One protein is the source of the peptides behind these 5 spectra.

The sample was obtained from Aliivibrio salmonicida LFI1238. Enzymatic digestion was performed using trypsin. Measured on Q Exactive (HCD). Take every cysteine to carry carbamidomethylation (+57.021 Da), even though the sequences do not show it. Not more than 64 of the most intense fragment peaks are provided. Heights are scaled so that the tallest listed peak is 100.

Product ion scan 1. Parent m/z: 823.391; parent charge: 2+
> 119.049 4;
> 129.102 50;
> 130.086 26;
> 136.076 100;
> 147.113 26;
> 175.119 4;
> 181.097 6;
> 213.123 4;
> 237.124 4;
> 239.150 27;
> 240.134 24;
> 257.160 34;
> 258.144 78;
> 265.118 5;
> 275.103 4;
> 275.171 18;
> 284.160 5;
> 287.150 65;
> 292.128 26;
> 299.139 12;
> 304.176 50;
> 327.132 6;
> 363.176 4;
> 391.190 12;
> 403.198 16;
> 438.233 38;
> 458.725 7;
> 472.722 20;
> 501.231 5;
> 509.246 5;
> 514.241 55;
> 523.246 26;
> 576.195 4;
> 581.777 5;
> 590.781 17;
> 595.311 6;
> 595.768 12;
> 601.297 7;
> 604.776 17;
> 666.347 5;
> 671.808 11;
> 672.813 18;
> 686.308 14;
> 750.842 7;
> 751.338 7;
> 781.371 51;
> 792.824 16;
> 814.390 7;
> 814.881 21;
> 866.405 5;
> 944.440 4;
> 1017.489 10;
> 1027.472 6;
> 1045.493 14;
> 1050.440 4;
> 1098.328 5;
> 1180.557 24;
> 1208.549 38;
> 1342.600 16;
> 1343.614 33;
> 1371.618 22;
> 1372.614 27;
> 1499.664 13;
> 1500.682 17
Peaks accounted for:
  147.113 y1 +K
  275.171 y2 +Q
  438.233 y3 +Y
  601.297 y4 +Y
  1342.600 y11
  671.808 y11++
  304.176 b2 +FR
  595.311 b5 +PGH
  666.347 b6 +A
  781.371 b7 +D
  391.190 b7++
  944.440 b8 +Y
  472.722 b8++
  1045.493 b9 +T
  523.246 b9++
  1208.549 b10 +Y
  604.776 b10++
  1371.618 b11 +Y
  686.308 b11++
  1499.664 b12 +Q
  129.102 y1-H2O
  130.086 y1-NH3
  257.160 y2-H2O
  258.144 y2-NH3
  287.150 b2-NH3
  1027.472 b9-H2O
  514.241 b9-H2O++
  595.768 b10-H2O++
  1017.489 a9
  1180.557 a10
  1343.614 a11
  814.390 precursor-H2O++
  814.881 precursor-NH3++
  237.124 internal-YT-CO
  265.118 internal-YT
  292.128 internal-YQ
  299.139 internal-YY-CO
  327.132 internal-YY
  363.176 internal-PGHA
  136.076 Imm-Y
  1372.614 b11 iso1
Candidate: FRPGHADYTYYQK
P(correct): 99%
Close rivals: none

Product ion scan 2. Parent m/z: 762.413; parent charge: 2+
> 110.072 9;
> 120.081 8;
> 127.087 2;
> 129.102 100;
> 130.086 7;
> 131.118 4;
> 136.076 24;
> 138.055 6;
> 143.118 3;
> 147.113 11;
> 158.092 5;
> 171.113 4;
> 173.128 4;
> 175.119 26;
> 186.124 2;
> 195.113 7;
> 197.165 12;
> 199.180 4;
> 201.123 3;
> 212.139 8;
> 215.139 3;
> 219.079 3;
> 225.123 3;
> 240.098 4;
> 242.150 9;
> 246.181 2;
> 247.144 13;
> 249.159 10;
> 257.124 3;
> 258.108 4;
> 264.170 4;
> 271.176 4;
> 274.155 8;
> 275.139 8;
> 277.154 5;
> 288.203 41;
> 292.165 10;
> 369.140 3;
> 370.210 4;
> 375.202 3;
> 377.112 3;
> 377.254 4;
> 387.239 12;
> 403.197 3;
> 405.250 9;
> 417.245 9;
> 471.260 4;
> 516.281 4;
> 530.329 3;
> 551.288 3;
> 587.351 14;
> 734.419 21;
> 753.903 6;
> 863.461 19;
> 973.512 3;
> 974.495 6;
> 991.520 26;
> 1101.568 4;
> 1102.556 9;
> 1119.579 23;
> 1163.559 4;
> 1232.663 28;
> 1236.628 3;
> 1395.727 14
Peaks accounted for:
  175.119 y1 +R
  288.203 y2 +I
  417.245 y3 +E
  530.329 y4 +I
  587.351 y5 +G
  734.419 y6 +F
  863.461 y7 +E
  991.520 y8 +Q
  1119.579 y9 +Q
  1232.663 y10 +L
  1395.727 y11 +Y
  292.165 b2 +KY
  405.250 b3 +L
  1236.628 b10
  158.092 y1-NH3
  271.176 y2-NH3
  973.512 y8-H2O
  974.495 y8-NH3
  1101.568 y9-H2O
  1102.556 y9-NH3
  551.288 y9-H2O++
  274.155 b2-H2O
  275.139 b2-NH3
  387.239 b3-H2O
  516.281 b4-NH3
  264.170 a2
  377.254 a3
  753.903 precursor-NH3++
  143.118 internal-GI-CO
  171.113 internal-GI
  240.098 internal-QE-H2O
  242.150 internal-LQ
  249.159 internal-YL-CO
  257.124 internal-QQ
  258.108 internal-QE
  277.154 internal-YL
  370.210 internal-LQQ
  120.081 Imm-F
  136.076 Imm-Y
Candidate: KYLQQEFGIEIR
P(correct): 99%
Close rivals: none

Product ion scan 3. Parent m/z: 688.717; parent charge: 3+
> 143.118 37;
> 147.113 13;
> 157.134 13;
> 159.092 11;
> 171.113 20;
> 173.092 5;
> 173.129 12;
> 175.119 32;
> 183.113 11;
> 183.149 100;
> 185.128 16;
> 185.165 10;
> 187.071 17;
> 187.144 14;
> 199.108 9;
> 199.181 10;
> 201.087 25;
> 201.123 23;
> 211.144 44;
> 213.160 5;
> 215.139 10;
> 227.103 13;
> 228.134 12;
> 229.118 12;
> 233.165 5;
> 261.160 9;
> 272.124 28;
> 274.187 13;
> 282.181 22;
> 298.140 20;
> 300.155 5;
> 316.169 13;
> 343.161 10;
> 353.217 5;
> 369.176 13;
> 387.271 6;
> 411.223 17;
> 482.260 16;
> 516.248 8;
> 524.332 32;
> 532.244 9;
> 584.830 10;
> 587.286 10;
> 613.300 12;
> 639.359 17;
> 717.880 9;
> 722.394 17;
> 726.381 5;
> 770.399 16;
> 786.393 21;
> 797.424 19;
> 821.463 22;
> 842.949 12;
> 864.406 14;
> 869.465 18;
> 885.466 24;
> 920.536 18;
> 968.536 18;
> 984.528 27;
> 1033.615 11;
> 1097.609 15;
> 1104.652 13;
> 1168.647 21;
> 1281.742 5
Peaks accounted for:
  175.119 y1 +R
  274.187 y2 +V
  387.271 y3 +L
  524.332 y4 +H
  639.359 y5 +D
  786.393 y6 +M(ox)
  885.466 y7 +V
  984.528 y8 +V
  1097.609 y9 +I
  1168.647 y10 +A
  584.830 y10++
  1281.742 y11 +L
  171.113 b2 +AV
  722.394 y6-CH4SO
  821.463 y7-CH4SO
  920.536 y8-CH4SO
  1033.615 y9-CH4SO
  1104.652 y10-CH4SO
  143.118 a2
  272.124 internal-AEA
  282.181 internal-PIA
  316.169 internal-AML
  411.223 internal-PIAE
  482.260 internal-PIAEA
  613.300 internal-PIAEAM
Candidate: AVPIAEAMLAIVVM(ox)DHLVR
P(correct): 99%
Close rivals: none

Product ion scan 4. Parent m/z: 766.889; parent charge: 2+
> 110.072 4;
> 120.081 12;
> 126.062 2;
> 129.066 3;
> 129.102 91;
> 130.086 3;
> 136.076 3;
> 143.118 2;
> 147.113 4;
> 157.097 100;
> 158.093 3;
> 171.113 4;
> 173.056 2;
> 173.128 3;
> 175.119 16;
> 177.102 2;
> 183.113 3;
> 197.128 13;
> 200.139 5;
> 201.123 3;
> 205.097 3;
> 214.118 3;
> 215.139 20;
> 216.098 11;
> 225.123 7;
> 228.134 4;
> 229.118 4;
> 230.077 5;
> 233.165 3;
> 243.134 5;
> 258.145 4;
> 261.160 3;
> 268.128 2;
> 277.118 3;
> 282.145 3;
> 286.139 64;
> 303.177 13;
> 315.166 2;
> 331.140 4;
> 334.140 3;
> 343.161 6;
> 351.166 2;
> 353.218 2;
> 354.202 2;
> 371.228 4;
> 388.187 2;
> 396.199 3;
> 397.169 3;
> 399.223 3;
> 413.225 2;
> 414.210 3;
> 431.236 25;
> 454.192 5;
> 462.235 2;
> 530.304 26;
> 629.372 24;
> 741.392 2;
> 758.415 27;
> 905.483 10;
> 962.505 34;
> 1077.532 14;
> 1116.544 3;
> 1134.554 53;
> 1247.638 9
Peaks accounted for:
  175.119 y1 +R
  303.177 y2 +Q
  431.236 y3 +Q
  530.304 y4 +V
  629.372 y5 +V
  758.415 y6 +E
  905.483 y7 +F
  962.505 y8 +G
  1077.532 y9 +D
  1134.554 y10 +G
  1247.638 y11 +I
  157.097 b2 +GV
  286.139 b3 +E
  399.223 b4 +I
  158.093 y1-NH3
  413.225 y3-H2O
  414.210 y3-NH3
  741.392 y6-NH3
  1116.544 y10-H2O
  268.128 b3-H2O
  129.102 a2
  258.145 a3
  371.228 a4
  143.118 internal-IG-CO
  171.113 internal-IG
  173.056 internal-GD
  177.102 internal-GF-CO
  200.139 internal-VQ-CO
  201.123 internal-VE-CO
  205.097 internal-GF
  215.139 internal-EI-CO
  225.123 internal-EI-H2O
  228.134 internal-VQ
  229.118 internal-VE
  230.077 internal-GDG
  243.134 internal-EI
  277.118 internal-FE
  334.140 internal-GFE
  343.161 internal-IGDG
  120.081 Imm-F
Candidate: GVEIGDGFEVVQQR
P(correct): 99%
Close rivals: none

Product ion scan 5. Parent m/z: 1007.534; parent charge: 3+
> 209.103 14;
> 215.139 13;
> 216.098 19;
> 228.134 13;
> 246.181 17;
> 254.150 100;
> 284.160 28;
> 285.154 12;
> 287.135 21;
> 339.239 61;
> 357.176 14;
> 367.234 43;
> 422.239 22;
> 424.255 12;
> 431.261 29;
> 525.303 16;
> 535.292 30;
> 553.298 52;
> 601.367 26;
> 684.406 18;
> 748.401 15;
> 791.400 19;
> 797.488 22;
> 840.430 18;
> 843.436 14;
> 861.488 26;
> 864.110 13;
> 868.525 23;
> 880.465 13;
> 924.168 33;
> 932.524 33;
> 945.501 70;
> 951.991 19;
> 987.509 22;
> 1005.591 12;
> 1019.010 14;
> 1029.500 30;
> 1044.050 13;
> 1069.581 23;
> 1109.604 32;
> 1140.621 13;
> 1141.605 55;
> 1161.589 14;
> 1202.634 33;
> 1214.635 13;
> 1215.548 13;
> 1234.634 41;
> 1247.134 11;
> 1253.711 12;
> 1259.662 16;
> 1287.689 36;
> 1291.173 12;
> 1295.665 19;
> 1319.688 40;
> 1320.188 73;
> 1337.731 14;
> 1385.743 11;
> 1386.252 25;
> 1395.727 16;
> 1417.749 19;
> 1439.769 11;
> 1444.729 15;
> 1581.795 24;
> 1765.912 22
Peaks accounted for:
  246.181 y2 +VK
  431.261 y4 +NA
  601.367 y6 +GI
  748.401 y7 +M(ox)
  861.488 y8 +L
  932.524 y9 +A
  1069.581 y10 +H
  535.292 y10++
  1140.621 y11 +A
  1253.711 y12 +I
  1439.769 y14 +AD
  1141.605 y21++
  1234.634 y23++ +GE
  1291.173 y24++ +L
  1319.688 y25++ +G
  1417.749 y27++ +PV
  945.501 y27+++
  284.160 b3 +SVP
  1295.665 b25++
  684.406 y7-CH4SO
  797.488 y8-CH4SO
  868.525 y9-CH4SO
  1005.591 y10-CH4SO
  1109.604 y21-CH4SO++
  1202.634 y23-CH4SO++
  1287.689 y25-CH4SO++
  1385.743 y27-CH4SO++
  422.239 b5-H2O
  228.134 internal-GLG
  254.150 internal-PVG
  285.154 internal-GIN
  357.176 internal-GLGE
  367.234 internal-PVGL
  424.255 internal-PVGLG
  553.298 internal-PVGLGE
  1320.188 y25++ iso1
  1386.252 y27-CH4SO++ iso1
Candidate: SVPVGLGEPVFDRLDADIAHALM(ox)GINAVK
P(correct): 99%
Close rivals: none

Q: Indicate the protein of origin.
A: Chorismate synthase (aroC, B6EII3).

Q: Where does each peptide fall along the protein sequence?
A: FRPGHADYTYYQK (102-114), KYLQQEFGIEIR (143-154), SVPVGLGEPVFDRLDADIAHALMGINAVK (213-241), GVEIGDGFEVVQQR (242-255), AVPIAEAMLAIVVMDHLVR (328-346).

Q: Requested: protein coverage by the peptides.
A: Covered residues: 87/361 (24%).